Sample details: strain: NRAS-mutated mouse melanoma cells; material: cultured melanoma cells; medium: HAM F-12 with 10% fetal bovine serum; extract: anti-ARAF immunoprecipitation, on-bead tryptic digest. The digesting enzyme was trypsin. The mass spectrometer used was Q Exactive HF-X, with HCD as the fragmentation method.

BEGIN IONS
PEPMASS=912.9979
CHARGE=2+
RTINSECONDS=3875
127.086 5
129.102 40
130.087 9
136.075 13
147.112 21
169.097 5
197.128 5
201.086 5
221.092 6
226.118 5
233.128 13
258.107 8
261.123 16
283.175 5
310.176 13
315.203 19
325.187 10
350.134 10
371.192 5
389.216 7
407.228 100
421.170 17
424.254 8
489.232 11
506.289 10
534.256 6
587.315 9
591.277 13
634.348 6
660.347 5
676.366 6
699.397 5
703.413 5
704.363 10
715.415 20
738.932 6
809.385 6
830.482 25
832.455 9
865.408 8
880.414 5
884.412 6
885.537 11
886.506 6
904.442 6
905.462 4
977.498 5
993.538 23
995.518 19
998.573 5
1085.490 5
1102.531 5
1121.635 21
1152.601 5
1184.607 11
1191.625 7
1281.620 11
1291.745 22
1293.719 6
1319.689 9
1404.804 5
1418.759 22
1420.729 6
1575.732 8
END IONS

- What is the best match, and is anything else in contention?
  YGEALGIKYPVQVPYK 0.99

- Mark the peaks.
  407.23: y3 | 129.10: y1-H2O | 830.48: y7 | 993.54: y8 | 1291.75: y11 | 1418.76: b13 | 1121.64: y9 | 147.11: y1 | 995.52: b9 | 421.17: b4 | 261.12: int. YP | 233.13: int. YP-CO | 136.08: immonium Y | 310.18: y2 | 591.28: b6 | 704.36: b7 | 350.13: b3 | 325.19: int. PVQ | 506.29: y4 | 587.32: b11-H2O^2+ | 130.09: y1-NH3 | 832.46: b8 | 1319.69: b12 | 258.11: int. GEA | 424.25: int. PVQV | 1191.63: b11 | 389.22: y3-H2O | 221.09: b2 | 634.35: y5 | 534.26: b5 | 676.37: a7 | 371.19: int. GEAL | 201.09: int. EA | 1404.80: y12 | 977.50: b9-H2O | 660.35: b12^2+ | 197.13: int. PV